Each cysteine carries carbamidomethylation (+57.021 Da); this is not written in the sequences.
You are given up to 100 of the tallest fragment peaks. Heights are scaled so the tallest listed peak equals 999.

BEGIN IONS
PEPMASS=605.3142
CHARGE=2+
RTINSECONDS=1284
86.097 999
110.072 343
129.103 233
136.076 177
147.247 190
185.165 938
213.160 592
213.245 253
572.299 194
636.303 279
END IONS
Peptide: VILTM[+15.9949]PASM[+15.9949]SK
Certainty: 60%
Labelled peaks: 86.097: Imm-L/I | 185.165: a2 | 213.160: b2 | 636.303: y6 | 129.103: y1-H2O

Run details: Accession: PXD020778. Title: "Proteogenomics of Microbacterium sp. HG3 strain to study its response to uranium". Sample origin: Microbacterium sp. Sample conditions: strain: HG3. Digestion was done with trypsin. Data were collected on Q Exactive HF.